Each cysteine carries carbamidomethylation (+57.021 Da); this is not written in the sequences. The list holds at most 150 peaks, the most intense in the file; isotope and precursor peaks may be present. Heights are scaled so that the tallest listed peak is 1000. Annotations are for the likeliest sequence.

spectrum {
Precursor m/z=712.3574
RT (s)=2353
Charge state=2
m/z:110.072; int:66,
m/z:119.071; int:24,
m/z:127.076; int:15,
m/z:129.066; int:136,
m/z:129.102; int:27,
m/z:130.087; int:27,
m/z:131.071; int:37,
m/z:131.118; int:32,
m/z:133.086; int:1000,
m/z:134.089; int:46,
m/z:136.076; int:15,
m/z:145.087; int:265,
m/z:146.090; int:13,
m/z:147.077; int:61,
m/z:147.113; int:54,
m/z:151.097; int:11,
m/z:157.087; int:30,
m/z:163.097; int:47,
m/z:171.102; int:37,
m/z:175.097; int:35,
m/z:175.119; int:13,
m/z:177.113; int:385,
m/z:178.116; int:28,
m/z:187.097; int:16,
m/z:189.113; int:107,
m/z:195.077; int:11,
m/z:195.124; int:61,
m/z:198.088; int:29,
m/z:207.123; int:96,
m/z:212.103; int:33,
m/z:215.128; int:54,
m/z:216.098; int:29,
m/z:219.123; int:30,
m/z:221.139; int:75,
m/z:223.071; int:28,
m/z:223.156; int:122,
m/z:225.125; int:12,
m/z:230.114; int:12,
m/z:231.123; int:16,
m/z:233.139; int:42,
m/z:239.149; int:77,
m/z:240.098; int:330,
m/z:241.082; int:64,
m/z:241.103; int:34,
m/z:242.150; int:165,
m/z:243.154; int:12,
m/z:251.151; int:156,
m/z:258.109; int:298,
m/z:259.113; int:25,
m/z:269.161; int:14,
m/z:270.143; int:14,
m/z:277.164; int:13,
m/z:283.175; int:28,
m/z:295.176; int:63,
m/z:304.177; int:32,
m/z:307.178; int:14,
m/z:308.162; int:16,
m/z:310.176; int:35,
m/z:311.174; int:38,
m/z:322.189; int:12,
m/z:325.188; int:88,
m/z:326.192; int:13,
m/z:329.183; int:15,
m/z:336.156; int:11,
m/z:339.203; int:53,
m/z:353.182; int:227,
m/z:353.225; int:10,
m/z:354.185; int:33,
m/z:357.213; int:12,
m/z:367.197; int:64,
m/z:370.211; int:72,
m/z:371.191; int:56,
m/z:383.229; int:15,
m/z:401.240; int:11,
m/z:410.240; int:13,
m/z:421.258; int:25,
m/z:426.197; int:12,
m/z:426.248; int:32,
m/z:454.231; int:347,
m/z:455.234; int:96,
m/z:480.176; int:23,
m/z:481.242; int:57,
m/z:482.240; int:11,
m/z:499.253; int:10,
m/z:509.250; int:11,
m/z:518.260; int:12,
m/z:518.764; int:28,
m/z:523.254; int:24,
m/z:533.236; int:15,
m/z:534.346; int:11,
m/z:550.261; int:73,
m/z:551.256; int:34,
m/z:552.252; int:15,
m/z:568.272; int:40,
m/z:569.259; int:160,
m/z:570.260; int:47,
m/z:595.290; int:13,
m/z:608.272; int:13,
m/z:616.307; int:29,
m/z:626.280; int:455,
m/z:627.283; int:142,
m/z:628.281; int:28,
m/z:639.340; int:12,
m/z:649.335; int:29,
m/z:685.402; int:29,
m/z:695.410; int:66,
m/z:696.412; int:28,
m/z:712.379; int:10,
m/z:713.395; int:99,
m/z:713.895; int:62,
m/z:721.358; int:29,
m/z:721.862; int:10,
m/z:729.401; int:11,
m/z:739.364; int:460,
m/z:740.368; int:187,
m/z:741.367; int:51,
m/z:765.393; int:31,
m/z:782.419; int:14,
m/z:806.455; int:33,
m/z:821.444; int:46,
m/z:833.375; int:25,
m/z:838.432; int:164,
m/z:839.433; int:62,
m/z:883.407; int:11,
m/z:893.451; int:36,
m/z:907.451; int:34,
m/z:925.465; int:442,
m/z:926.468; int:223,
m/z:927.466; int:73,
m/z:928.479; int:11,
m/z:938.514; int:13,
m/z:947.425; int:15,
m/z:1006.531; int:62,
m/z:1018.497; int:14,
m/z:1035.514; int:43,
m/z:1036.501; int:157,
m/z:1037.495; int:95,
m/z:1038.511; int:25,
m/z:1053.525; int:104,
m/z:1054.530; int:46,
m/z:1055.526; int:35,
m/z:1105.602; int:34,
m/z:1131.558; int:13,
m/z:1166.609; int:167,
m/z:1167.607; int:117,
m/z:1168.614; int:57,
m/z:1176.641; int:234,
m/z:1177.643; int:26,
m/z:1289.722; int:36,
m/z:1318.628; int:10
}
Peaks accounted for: 147.113: y(1) +K, 310.176: y(2) +Y, 367.197: y(3) +G, 454.231: y(4) +S, 569.259: y(5) +N(deam), 626.280: y(6) +G, 739.364: y(7) +L, 838.432: y(8) +V, 925.465: y(9) +S, 1053.525: y(10) +Q, 1166.609: y(11) +L, 258.109: b(2) +EQ, 371.191: b(3) +L, 499.253: b(4) +Q, 129.102: y(1)-18, 130.087: y(1)-17, 608.272: y(6)-18, 721.358: y(7)-18, 907.451: y(9)-18, 1035.514: y(10)-18, 1036.501: y(10)-17, 518.260: y(10)-18^2+, 240.098: b(2)-18, 241.082: b(2)-17, 353.182: b(3)-18, 481.242: b(4)-18, 568.272: b(5)-18, 230.114: a(2), 198.088: int QS-18, 216.098: int QS, 242.150: int QL, 311.174: int LQS-18, 329.183: int LQS, 357.213: int SVLG, 370.211: int QLQ, 136.076: Imm-Y, 241.103: b(2)-18 iso1, 243.154: int QL iso1, 259.113: b(2) iso1, 354.185: b(3)-18 iso1, 455.234: y(4) iso1, 482.240: b(4)-18 iso1, 570.260: y(5) iso1, 627.283: y(6) iso1, 628.281: y(6) iso2, 740.368: y(7) iso1, 741.367: y(7) iso2, 839.433: y(8) iso1, 926.468: y(9) iso1, 927.466: y(9) iso2, 1037.495: y(10)-17 iso1, 1054.530: y(10) iso1, 1055.526: y(10) iso2, 1167.607: y(11) iso1, 1168.614: y(11) iso2
Peptide: EQLQSVLGN(deam)SGYK, probability 99%
PTMs: deamidation on N9
Error: +0.8 ppm
Share of listed intensity explained: 53%
Cleavages seen: 11 of 12
Observed mass: 1422.700 Da
Residues whose order the peaks leave open: E1-Q2

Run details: Sample source (organism): Homo sapiens. Fragmented by HCD.